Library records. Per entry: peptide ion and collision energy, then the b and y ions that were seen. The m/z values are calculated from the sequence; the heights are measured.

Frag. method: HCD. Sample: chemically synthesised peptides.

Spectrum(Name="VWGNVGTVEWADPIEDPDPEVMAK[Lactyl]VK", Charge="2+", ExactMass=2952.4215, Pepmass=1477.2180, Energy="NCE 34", data={147.113: (3, "y1"), 246.181: (8, "y2"), 286.155: (18, "b2"), 446.297: (12, "y3"), 457.219: (27, "b4"), 517.334: (20, "y4"), 556.288: (18, "b5"), 648.375: (20, "y5"), 714.357: (5, "b7"), 747.443: (17, "y6"), 942.468: (6, "b9"), 973.539: (100, "y8"), 1185.618: (63, "y10"), 1300.645: (16, "y11"), 1429.688: (7, "y12"), 1639.825: (29, "y14"), 1754.852: (7, "y15")})

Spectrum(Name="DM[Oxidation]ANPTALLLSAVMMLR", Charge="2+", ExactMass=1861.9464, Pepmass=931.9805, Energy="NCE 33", data={175.119: (19, "y1"), 263.070: (43, "b2"), 288.203: (8, "y2"), 334.107: (16, "b3"), 419.243: (7, "y3"), 448.150: (10, "b4"), 550.284: (9, "y4"), 646.250: (2, "b6"), 649.352: (6, "y5"), 717.287: (3, "b7"), 720.390: (9, "y6"), 807.422: (33, "y7"), 830.371: (3, "b8"), 920.506: (36, "y8"), 943.455: (2, "b9"), 1033.590: (42, "y9"), 1146.674: (39, "y10"), 1217.711: (25, "y11"), 1318.759: (13, "y12"), 1415.811: (100, "y13"), 1529.854: (8, "y14"), 1600.891: (5, "y15")})

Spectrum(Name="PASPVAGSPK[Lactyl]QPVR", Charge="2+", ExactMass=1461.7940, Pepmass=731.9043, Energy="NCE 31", data={169.097: (90, "b2"), 175.119: (62, "y1"), 256.129: (96, "b3"), 353.182: (11, "b4"), 371.240: (86, "y3"), 452.250: (21, "b5"), 499.299: (6, "y4"), 523.287: (26, "b6"), 580.309: (3, "b7"), 604.343: (55, "y11^2"), 647.859: (4, "y12^2"), 667.341: (9, "b8"), 796.468: (54, "y6"), 883.500: (24, "y7"), 940.521: (92, "y8"), 1011.558: (100, "y9"), 1110.627: (8, "y10"), 1189.621: (3, "b12"), 1207.679: (52, "y11"), 1294.711: (56, "y12")})

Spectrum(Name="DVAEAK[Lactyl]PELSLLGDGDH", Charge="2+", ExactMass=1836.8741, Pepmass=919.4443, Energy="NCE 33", data={156.077: (19, "y1"), 215.103: (28, "b2"), 286.140: (34, "b3"), 328.125: (12, "y3"), 415.182: (20, "b4"), 443.152: (10, "y4"), 486.219: (12, "b5"), 500.174: (48, "y5"), 613.258: (27, "y6"), 686.336: (11, "b6"), 726.342: (11, "y7"), 813.374: (17, "y8"), 1152.553: (100, "y11")})

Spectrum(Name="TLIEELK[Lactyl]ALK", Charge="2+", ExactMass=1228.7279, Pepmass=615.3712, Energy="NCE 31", data={147.113: (13, "y1"), 215.139: (100, "b2"), 260.197: (7, "y2"), 328.223: (5, "b3"), 331.234: (13, "y3"), 451.763: (1, "y7^2"), 457.266: (3, "b4"), 531.350: (9, "y4"), 564.847: (1, "y9^2"), 586.308: (1, "b5"), 644.434: (8, "y5"), 699.392: (1, "b6"), 773.477: (36, "y6"), 902.519: (75, "y7"), 1015.603: (68, "y8"), 1128.688: (1, "y9")})

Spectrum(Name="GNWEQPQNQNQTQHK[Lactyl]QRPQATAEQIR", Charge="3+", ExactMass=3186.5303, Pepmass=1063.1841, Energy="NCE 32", data={172.072: (1, "b2"), 175.119: (5, "y1"), 288.203: (1, "y2"), 358.151: (15, "b3"), 416.262: (2, "y3"), 487.194: (17, "b4"), 545.304: (1, "y4"), 585.323: (5, "y10^2"), 615.252: (9, "b5"), 649.352: (6, "y11^2"), 712.305: (1, "b6"), 717.389: (1, "y6"), 749.410: (5, "y12^2"), 788.426: (2, "y7"), 817.940: (7, "y13^2"), 840.363: (1, "b7"), 881.969: (2, "y14^2"), 916.485: (1, "y8"), 932.493: (2, "y15^2"), 996.522: (8, "y16^2"), 1013.537: (6, "y9"), 1053.544: (12, "y17^2"), 1082.465: (1, "b9"), 1088.007: (5, "b17^2"), 1117.573: (7, "y18^2"), 1174.594: (13, "y19^2"), 1196.508: (1, "b10"), 1200.563: (1, "b19^2"), 1238.624: (5, "y20^2"), 1287.150: (100, "y21^2"), 1324.567: (1, "b11"), 1351.179: (14, "y22^2"), 1386.645: (1, "b23^2"), 1415.701: (4, "y23^2"), 1450.675: (1, "b24^2"), 1690.732: (1, "b14"), 1890.848: (1, "b15")})

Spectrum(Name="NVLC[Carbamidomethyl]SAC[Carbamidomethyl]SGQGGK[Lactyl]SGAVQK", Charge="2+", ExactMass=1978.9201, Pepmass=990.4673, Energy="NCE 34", data={147.113: (13, "y1"), 214.119: (100, "b2"), 275.171: (23, "y2"), 327.203: (51, "b3"), 374.240: (20, "y3"), 445.277: (13, "y4"), 502.298: (31, "y5"), 589.330: (51, "y6"), 789.446: (10, "y7"), 846.468: (19, "y8"), 903.489: (47, "y9"), 1031.548: (8, "y10"), 1088.569: (29, "y11"), 1175.601: (36, "y12")})

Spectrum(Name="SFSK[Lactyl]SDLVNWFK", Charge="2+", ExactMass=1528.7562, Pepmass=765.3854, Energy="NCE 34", data={147.113: (69, "y1"), 235.108: (82, "b2"), 294.181: (57, "y2"), 322.140: (10, "b3"), 480.261: (45, "y3"), 594.303: (75, "y4"), 693.372: (14, "y5"), 806.456: (26, "y6"), 921.483: (15, "y7"), 1008.515: (100, "y8"), 1208.631: (21, "y9"), 1295.663: (48, "y10")})

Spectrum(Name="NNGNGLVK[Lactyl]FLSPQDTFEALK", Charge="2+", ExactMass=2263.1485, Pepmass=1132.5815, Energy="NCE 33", data={147.113: (17, "y1"), 229.093: (18, "b2"), 260.197: (11, "y2"), 286.115: (5, "b3"), 331.234: (11, "y3"), 457.179: (11, "b5"), 460.277: (10, "y4"), 607.345: (13, "y5"), 669.331: (7, "b7"), 708.393: (34, "y6"), 823.420: (17, "y7"), 1048.531: (100, "y9"), 1135.563: (68, "y10"), 1248.647: (39, "y11"), 1395.715: (54, "y12"), 1595.832: (41, "y13"), 1694.900: (20, "y14")})

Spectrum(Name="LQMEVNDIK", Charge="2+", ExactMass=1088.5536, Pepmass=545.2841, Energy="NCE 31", data={147.113: (48, "y1"), 242.150: (72, "b2"), 260.197: (42, "y2"), 373.190: (13, "b3"), 375.224: (25, "y3"), 489.267: (32, "y4"), 588.335: (17, "y5"), 601.301: (6, "b5"), 717.378: (26, "y6"), 830.371: (9, "b7"), 848.418: (100, "y7"), 976.477: (15, "y8")})

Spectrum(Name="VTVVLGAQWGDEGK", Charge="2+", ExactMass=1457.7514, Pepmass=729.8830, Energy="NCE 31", data={147.113: (60, "y1"), 201.123: (54, "b2"), 204.134: (11, "y2"), 300.192: (44, "b3"), 333.177: (100, "y3"), 399.260: (15, "b4"), 448.204: (34, "y4"), 505.225: (24, "y5"), 530.757: (2, "y10^2"), 691.305: (21, "y6"), 768.461: (3, "b8"), 819.363: (10, "y7"), 890.400: (10, "y8"), 947.422: (70, "y9"), 954.541: (2, "b9"), 1060.506: (45, "y10"), 1159.574: (24, "y11"), 1258.643: (19, "y12")})

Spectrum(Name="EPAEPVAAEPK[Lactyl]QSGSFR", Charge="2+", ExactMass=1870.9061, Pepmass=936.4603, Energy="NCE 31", data={175.119: (54, "y1"), 227.103: (34, "b2"), 298.140: (45, "b3"), 322.187: (7, "y2"), 409.219: (9, "y3"), 427.182: (26, "b4"), 466.241: (19, "y4"), 489.754: (4, "y8^2"), 554.275: (6, "y9^2"), 623.304: (5, "b6"), 681.331: (11, "y6"), 723.373: (8, "y13^2"), 849.404: (7, "b16^2"), 978.500: (100, "y8"), 991.473: (5, "b10"), 1107.543: (18, "y9"), 1178.580: (55, "y10"), 1249.617: (56, "y11"), 1319.648: (2, "b12"), 1348.686: (6, "y12"), 1406.680: (9, "b13"), 1445.738: (52, "y13")})

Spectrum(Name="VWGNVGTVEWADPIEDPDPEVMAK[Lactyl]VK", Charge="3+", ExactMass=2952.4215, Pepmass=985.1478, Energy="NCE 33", data={147.113: (9, "y1"), 246.181: (10, "y2"), 286.155: (8, "b2"), 446.297: (18, "y3"), 457.219: (23, "b4"), 487.273: (41, "y8^2"), 517.334: (24, "y4"), 556.288: (11, "b5"), 593.313: (16, "y10^2"), 648.375: (37, "y5"), 714.357: (9, "b7"), 747.443: (27, "y6"), 813.425: (9, "b8"), 820.416: (7, "y14^2"), 876.486: (10, "y7"), 942.468: (14, "b9"), 973.539: (100, "y8"), 1088.566: (14, "y9"), 1128.547: (3, "b10"), 1185.618: (95, "y10"), 1199.578: (13, "y21^2"), 1199.584: (13, "b11"), 1300.645: (24, "y11"), 1314.611: (12, "b12"), 1411.664: (9, "b13"), 1429.688: (28, "y12"), 1639.825: (8, "y14")})

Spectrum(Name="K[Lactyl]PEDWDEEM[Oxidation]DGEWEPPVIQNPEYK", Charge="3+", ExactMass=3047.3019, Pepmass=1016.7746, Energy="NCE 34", data={147.113: (16, "y1"), 298.176: (8, "b2"), 310.176: (32, "y2"), 427.219: (11, "b3"), 536.271: (36, "y4"), 542.246: (10, "b4"), 544.293: (17, "y9^2"), 592.819: (94, "y10^2"), 650.314: (17, "y5"), 728.325: (9, "b5"), 778.373: (17, "y6"), 843.352: (21, "b6"), 891.457: (27, "y7"), 972.395: (13, "b7"), 990.525: (11, "y8"), 1087.578: (31, "y9"), 1101.437: (12, "b8"), 1184.631: (100, "y10"), 1248.473: (4, "b9"), 1313.674: (6, "y11"), 1363.500: (6, "b10"), 1549.563: (12, "b12")})